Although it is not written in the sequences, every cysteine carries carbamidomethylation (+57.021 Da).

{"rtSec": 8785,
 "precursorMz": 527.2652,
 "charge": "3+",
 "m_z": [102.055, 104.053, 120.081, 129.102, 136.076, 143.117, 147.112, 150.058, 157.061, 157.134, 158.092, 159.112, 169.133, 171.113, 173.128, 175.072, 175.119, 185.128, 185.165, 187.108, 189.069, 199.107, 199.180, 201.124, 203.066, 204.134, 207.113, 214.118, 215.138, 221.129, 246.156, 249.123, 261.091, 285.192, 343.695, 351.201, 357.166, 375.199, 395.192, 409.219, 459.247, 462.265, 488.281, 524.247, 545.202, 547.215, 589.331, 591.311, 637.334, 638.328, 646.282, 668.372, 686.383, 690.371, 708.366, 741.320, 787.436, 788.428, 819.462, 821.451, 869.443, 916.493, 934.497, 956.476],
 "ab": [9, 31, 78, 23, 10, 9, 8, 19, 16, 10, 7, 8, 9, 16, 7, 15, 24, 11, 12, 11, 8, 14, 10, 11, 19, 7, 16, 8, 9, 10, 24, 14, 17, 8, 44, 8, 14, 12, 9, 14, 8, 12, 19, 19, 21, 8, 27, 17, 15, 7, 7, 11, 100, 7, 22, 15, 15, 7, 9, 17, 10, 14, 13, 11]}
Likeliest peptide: SDMGVGVFTPTIEAR
Est. probability: 99%
Mods: none | Formula: C68H110N18O23S | Monoisotopic mass: 1578.7712 Da | Mass error: +1.6 ppm | Matched intensity: 54% | Bond coverage: 10 of 14 | From protein: Receptor-type tyrosine-protein phosphatase F (PTPRF, P10586) | Location: 586-600 | Observed mass: 1578.774 Da | Order not fixed by the main ion series: S1-D2, M3-G6
Peak assignments: 175.119 -> y1+; 246.156 -> y2+; 375.199 -> y3+; 488.281 -> y4+; 589.331 -> y5+; 686.383 -> y6+; 343.695 -> y6++; 787.436 -> y7+; 934.497 -> y8+; 203.066 -> b2+; 547.215 -> b6+; 646.282 -> b7+; 158.092 -> y1-NH3+; 668.372 -> y6-H2O+; 916.493 -> y8-H2O+; 175.072 -> a2+; 171.113 -> int TP-CO; 189.069 -> int MG; 199.107 -> int TP; 214.118 -> int GVG; 215.138 -> int TI; 221.129 -> int FT-CO; 249.123 -> int FT; 102.055 -> E immonium; 104.053 -> M immonium; 120.081 -> F immonium

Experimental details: Organism of origin: Homo sapiens. Conditions of this sample: material: colorectal tissue, microdissected cells (FFPE); clinical group: adenoma. Proteins were proteolysed with trypsin. Fragmentation: HCD.